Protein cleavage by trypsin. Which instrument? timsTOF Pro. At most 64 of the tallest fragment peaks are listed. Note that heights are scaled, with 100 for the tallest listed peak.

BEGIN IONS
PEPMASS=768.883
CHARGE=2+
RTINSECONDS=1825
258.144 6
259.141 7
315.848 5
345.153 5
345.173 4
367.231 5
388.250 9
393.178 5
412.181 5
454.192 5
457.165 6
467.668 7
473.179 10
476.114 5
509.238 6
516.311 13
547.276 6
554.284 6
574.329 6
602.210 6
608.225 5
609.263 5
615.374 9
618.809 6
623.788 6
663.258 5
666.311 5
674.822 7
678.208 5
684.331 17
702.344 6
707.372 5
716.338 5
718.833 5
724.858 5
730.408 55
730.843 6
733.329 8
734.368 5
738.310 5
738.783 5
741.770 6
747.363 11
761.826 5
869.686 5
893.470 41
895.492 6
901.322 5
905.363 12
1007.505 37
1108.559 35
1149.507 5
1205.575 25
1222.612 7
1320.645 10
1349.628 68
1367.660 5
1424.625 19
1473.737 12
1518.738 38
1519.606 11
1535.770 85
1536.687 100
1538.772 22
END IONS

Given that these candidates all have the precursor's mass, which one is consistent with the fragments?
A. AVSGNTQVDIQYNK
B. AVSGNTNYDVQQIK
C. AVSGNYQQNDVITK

B, that is, AVSGNTNYDVQQIK.

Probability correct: 0.99
Fragment ions: 1349.628: y12-NH3, 730.408: y6, 893.470: y7, 1007.505: y8, 1108.559: y9, 1205.575: y10-NH3, 516.311: y4, 905.363: b9-NH3, 615.374: y5, 388.250: y3, 674.822: y12-H2O(2+), 1222.612: y10, 258.144: b3, 412.181: b5-NH3, 1149.507: b11, 724.858: y13-NH3(2+)